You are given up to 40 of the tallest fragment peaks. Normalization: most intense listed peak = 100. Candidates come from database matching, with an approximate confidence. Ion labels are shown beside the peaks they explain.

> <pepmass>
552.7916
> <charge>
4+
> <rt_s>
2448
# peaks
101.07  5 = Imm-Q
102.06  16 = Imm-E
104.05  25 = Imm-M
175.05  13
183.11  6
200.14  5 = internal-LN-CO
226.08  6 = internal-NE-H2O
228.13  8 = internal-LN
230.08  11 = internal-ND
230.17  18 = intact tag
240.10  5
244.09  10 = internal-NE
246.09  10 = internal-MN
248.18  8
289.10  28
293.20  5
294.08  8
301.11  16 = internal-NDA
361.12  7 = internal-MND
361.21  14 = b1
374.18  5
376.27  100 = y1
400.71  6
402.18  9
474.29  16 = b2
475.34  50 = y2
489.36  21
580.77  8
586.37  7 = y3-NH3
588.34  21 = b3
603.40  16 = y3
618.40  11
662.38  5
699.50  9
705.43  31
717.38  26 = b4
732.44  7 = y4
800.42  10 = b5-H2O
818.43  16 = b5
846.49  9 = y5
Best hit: (tmt)-MLNETMNDALNEQVK(tmt)
Reliability: confident
Also possible: n/a
Mods: a TMT 6/10/11-plex tag on the N-terminus and a TMT 6/10/11-plex tag on K15
Formula: C87[13C]8H160N22[15N]2O31S2
Mass error: +1.9 ppm
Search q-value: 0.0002
Protein: Ferritin (DQK91_21465, A0A6P1ZDQ8)
Protein positions: 1-15
Observed mass: 2207.137 Da

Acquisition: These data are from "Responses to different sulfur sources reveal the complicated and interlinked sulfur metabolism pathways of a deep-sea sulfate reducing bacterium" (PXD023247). The material is from Oceanidesulfovibrio marinus. Recorded for this sample: run type: fraction series; strain: CS1; material: cells. Peptides were produced with trypsin as the protease. The mass spectrometer used was Q Exactive Plus, with HCD as the fragmentation method.